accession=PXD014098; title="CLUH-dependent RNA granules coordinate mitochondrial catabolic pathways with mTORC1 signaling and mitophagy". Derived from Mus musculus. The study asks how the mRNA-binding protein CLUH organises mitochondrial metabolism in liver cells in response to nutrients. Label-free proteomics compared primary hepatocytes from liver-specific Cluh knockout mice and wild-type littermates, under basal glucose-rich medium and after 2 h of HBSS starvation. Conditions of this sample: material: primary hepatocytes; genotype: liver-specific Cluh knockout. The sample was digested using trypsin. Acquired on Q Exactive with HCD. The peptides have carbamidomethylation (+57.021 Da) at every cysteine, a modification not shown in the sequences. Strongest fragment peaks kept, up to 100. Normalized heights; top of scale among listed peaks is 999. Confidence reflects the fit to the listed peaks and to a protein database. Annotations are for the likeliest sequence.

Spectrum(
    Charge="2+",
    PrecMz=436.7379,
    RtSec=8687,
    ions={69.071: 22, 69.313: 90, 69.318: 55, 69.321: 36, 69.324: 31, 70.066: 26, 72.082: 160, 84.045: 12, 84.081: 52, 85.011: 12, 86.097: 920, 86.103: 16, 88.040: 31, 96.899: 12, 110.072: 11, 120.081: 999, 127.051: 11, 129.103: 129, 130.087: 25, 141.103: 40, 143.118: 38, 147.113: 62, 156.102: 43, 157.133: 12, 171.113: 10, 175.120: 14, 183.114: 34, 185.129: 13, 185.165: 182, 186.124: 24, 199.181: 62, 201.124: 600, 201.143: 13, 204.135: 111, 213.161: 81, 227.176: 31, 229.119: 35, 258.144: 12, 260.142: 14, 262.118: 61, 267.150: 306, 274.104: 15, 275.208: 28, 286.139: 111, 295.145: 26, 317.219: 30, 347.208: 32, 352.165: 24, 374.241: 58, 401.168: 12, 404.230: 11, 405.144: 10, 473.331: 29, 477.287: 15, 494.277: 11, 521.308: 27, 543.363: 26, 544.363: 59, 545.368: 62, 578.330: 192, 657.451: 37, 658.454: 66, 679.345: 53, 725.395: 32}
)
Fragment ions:
* 84.081 = imm. K-NH3
* 86.097 = imm. L/I
* 120.081 = imm. F
* 129.103 = y1-H2O
* 130.087 = y1-NH3
* 143.118 = internal GL-CO
* 147.113 = y1
* 171.113 = internal GL
* 186.124 = y2-H2O
* 204.135 = y2
* 262.118 = internal GFG
* 267.150 = a2
* 295.145 = b2
* 317.219 = y3
* 352.165 = b3
* 374.241 = y4
* 521.308 = y5
* 578.330 = y6
* 725.395 = y7
Match: FFGFGLGK
Estimated confidence: firm
Modified residues: none; Calculated mass: 871.4592 Da; Order not fixed by the main ion series: none